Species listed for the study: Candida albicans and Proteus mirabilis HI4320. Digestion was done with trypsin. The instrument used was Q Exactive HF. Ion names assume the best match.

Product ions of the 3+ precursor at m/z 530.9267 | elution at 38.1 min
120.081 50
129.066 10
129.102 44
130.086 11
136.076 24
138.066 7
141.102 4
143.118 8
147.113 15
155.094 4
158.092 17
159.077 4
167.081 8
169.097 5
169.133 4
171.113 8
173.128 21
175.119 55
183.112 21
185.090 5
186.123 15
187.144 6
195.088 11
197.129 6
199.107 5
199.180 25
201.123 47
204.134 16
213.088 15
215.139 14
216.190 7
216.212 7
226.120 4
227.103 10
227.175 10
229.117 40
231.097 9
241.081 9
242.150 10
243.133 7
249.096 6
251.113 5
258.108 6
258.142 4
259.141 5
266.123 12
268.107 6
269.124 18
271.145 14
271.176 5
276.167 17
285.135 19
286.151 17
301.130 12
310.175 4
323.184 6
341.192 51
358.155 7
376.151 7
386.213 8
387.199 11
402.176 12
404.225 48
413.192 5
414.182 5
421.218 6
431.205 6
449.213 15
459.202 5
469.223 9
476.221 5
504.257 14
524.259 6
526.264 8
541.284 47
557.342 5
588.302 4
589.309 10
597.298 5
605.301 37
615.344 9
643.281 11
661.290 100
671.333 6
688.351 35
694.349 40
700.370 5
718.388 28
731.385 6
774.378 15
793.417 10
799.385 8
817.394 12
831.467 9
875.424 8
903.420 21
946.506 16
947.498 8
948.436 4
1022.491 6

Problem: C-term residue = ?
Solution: The residue is arginine (R).

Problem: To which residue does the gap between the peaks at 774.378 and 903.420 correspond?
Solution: Gap of 129.042 observed, consistent with residue mass 129.043 for glutamate (E).

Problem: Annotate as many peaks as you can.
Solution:
- 175.119: y1+
- 276.167: y2+
- 404.225: y3+
- 541.284: y4+
- 271.145: y4++
- 688.351: y5+
- 817.394: y6+
- 286.151: b2+
- 449.213: b3+
- 661.290: b5+
- 774.378: b6+
- 903.420: b7+
- 158.092: y1-NH3+
- 259.141: y2-NH3+
- 386.213: y3-H2O+
- 387.199: y3-NH3+
- 524.259: y4-NH3+
- 799.385: y6-H2O+
- 269.124: b2-NH3+
- 431.205: b3-H2O+
- 643.281: b5-H2O+
- 421.218: a3+
- 875.424: a7+
- 376.151: int. YPD
- 413.192: int. FHQ
- 120.081: imm(F)
- 136.076: imm(Y)

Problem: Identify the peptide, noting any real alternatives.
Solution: ERYPDIEFHQTR
Estimated confidence: 99%
Another precursor seems to contribute: IDIITYHGK [z=2] - y1+ 147.113, y2+ 204.134, b2+ 229.117, y3+ 341.192, y4+ 504.257, y5+ 605.301, y6+ 718.388, y7+ 831.467